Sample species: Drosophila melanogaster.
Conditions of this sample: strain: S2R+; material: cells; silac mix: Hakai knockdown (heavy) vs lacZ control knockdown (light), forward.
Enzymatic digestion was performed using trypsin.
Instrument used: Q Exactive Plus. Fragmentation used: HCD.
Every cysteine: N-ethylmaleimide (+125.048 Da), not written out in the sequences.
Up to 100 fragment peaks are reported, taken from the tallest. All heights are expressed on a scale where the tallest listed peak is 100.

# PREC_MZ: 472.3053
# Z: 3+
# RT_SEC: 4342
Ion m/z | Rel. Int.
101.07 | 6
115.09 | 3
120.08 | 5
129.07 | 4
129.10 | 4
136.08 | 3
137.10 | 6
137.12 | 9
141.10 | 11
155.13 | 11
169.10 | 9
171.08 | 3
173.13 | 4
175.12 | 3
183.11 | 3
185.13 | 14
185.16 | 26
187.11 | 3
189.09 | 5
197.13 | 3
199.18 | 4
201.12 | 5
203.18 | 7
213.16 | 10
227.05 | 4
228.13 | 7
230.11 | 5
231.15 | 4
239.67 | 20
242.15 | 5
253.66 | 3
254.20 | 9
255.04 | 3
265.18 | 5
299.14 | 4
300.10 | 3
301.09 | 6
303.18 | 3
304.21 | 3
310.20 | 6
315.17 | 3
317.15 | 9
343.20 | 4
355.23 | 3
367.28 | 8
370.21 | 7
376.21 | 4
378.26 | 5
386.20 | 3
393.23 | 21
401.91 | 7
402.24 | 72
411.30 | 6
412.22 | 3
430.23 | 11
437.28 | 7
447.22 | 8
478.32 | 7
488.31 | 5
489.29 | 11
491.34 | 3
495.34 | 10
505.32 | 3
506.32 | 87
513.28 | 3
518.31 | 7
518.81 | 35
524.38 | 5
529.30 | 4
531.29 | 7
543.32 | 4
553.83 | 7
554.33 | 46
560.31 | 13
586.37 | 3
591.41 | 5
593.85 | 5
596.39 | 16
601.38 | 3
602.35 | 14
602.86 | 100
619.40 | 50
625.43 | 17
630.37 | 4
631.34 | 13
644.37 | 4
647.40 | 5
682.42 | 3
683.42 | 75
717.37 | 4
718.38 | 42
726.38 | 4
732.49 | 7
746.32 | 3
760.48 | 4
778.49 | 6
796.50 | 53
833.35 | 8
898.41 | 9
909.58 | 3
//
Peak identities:
- y1, 155.13
- y2, 254.20
- y3, 367.28
- y4, 495.34
- y5, 596.39
- y6, 683.42
- y7, 796.50
- y8, 909.58
- b2, 265.18
- b3, 393.23
- b4, 506.32
- b4^2, 253.66
- b5, 619.40
- b5^2, 310.20
- b6, 732.49
- y1-H2O, 137.12
- y7-H2O, 778.49
- b3-NH3, 376.21
- b4-H2O, 488.31
- b4-NH3, 489.29
- a4, 478.32
- a5, 591.41
- internal STQ-H2O, 299.14
- internal STQ, 317.15
- internal TQL, 343.20
- internal QIL, 355.23
- internal QQI, 370.21
- internal LSTQ, 430.23
- imm. Q, 101.07
Ranking: {"K[Label:13C(6)15N(2)]QQILLSTQLVK[Label:13C(6)15N(2)]": "very high"}
Chemical formula: C51[13C]12H115N13[15N]4O18 | Calculated monoisotopic mass: 1413.8890 Da | Share of listed intensity explained: 40% | Backbone bonds with an ion: 10 of 11 | Precursor neutral mass: 1413.894 Da